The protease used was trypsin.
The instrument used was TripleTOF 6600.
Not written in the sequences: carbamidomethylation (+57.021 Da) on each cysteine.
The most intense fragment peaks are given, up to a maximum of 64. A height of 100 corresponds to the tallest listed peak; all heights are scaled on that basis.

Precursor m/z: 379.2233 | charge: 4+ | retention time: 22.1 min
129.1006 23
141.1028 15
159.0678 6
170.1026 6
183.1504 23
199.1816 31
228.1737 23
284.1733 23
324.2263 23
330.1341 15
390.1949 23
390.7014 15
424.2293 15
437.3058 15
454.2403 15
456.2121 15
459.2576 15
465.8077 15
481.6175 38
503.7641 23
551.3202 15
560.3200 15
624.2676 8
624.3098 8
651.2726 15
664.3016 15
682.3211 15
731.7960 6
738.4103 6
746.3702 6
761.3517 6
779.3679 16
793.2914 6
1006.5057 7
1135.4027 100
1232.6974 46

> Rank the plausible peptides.
* APILIVKPPEGDHK, 99%

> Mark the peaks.
a_2 = 141.1028, y_2 = 284.1733, internal PIL = 324.2263, y_7++ = 390.1949, y_8++ = 454.2403, y_4 = 456.2121, y_13+++ = 481.6175, y_9++ = 503.7641, y_10++ = 560.3200, y_6-H2O = 664.3016, y_6 = 682.3211, y_7-H2O = 761.3517, y_7 = 779.3679, y_11 = 1232.6974

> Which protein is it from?
Universal stress protein A-like protein isoform X1 (LOC101491895, A0A1S3EBM6), residues 173 to 186.